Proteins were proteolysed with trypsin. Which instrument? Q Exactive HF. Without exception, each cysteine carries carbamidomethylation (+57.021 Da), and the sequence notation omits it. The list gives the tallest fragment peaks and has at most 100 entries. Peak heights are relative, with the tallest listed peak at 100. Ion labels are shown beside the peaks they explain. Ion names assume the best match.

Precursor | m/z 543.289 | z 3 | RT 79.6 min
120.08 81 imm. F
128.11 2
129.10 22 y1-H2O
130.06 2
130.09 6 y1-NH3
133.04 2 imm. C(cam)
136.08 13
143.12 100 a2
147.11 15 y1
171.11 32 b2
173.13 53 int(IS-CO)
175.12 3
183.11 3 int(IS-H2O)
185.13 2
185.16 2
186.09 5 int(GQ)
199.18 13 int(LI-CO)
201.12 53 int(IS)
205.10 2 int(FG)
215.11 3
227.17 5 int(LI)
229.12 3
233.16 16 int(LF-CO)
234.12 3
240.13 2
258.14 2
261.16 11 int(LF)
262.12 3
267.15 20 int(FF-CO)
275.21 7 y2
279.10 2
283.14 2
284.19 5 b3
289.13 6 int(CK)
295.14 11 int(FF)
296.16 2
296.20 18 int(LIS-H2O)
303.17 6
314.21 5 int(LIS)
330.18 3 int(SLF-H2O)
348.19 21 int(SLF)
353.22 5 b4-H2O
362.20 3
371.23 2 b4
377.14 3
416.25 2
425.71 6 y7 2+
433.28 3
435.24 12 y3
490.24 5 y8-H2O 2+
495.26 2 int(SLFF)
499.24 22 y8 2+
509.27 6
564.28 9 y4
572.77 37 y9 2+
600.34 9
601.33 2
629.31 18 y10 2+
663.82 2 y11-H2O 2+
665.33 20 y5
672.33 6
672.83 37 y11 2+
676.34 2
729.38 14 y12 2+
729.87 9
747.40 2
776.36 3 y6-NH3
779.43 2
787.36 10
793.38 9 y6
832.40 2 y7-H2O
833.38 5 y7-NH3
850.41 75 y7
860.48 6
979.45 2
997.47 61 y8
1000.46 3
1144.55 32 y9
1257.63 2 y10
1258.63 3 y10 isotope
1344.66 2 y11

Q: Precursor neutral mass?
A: 1626.845 Da, obtained as 3 × (m/z − 1.00728).

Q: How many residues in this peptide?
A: 14 amino acid residues.

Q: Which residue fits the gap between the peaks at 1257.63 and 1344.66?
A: A residue mass of 87.03, that of serine (S), matches the observed gap of 87.03.

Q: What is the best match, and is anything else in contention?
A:
  GLISLFFGQTECKK - 99%

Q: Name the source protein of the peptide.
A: Trifunctional enzyme subunit alpha, mitochondrial (A0A7M7GF85), residues 340 to 353.

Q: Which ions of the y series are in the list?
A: y1, y2, y3, y4, y5, y6, y7, y8, y9, y10, y11 and y12.

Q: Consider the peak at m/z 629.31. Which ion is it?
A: The peak at m/z 629.31 is the ion y10 2+, which here means the last 10 residues (LFFGQTECKK), charge 2+.